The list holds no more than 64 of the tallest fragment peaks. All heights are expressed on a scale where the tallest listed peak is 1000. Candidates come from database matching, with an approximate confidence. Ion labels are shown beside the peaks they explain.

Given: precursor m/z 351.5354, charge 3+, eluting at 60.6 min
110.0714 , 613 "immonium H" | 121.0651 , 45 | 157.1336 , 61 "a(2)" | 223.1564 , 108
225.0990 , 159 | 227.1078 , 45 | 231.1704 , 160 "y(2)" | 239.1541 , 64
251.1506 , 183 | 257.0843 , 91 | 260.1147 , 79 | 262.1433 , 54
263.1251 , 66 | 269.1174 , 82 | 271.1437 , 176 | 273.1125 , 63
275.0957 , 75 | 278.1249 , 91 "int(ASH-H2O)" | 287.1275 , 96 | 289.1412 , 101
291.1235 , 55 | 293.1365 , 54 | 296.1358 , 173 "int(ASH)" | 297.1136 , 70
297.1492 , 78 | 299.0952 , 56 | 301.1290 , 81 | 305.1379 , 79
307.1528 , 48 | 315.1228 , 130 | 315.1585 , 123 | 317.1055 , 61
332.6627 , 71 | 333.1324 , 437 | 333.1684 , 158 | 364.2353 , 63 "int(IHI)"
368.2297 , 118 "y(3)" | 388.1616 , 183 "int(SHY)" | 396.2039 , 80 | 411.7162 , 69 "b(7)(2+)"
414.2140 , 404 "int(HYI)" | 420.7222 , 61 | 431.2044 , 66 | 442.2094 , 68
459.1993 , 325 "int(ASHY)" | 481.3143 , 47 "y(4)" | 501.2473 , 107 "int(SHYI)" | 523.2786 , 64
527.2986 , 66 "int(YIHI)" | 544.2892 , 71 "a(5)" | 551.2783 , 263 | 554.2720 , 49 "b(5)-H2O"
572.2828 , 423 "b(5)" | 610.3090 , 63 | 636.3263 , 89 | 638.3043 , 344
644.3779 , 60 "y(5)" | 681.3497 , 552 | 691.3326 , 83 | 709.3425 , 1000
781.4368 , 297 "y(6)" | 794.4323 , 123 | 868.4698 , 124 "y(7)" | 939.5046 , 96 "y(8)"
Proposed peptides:
#1 LASHYIHIV 99%
Precursor error: +2.8 ppm | Protein match: Bifunctional UDP-N-acetylglucosamine 2-epimerase/N-acetylmannosamine kinase (GNE, Q9Y223) | Location: 671-679 | Species: Homo sapiens | Precursor neutral mass: 1051.584 Da

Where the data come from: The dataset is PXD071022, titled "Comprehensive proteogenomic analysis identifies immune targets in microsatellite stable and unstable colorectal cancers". The sample was prepared from Homo sapiens. Experimental condition: material: primary tumor tissue (large intestine); clinical group: colorectal adenocarcinoma; extract: HLA class I peptides (W6/32 immunoprecipitation). Enzyme: none (no digestion step). Data were collected on Orbitrap Ascend.